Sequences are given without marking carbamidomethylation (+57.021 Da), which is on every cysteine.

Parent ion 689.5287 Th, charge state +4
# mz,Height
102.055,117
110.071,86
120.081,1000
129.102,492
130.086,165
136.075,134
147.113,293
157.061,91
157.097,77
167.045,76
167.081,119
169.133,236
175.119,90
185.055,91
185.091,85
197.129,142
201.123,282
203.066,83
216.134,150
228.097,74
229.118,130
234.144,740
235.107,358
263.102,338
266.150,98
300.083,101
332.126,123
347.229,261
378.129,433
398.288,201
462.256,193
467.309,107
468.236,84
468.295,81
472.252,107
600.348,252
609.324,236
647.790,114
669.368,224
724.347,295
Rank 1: SDLRKS(ph)PVFS(ph)DEDS(ph)DLDFDISK, good
Molecular formula: C108H170N27O51P3; Error: +3.8 ppm; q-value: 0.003; Protein match: U3 small nucleolar ribonucleoprotein protein MPP10 (MPHOSPH10, O00566); Species: Homo sapiens
Labelled peaks: imm. E 102.055, imm. F 120.081, y1-H2O 129.102, y1-NH3 130.086, y1 147.113, int PV-CO 169.133, b2-H2O 185.055, int PV 197.129, int IS 201.123, b2 203.066, y2-H2O 216.134, int DL 229.118, y2 234.144, int DF-CO 235.107, int DF 263.102, y3 347.229, int DFD 378.129, int LRK 398.288, y4 462.256, b4 472.252, b5 600.348, y5 609.324, b11-H3PO4++ 647.790, b6-H3PO4 669.368, y6 724.347

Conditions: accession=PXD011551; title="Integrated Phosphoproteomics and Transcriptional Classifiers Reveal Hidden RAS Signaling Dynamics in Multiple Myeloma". Sample: Homo sapiens. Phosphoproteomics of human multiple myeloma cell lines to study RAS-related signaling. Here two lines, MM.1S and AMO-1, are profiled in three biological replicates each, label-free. Recorded for this sample: health: multiple myeloma; strain: MM.1S; extract: phosphopeptide enrichment (Fe3+-IMAC). The peptides come from proteins digested with trypsin. The instrument was Q Exactive Plus, and the fragmentation method was HCD.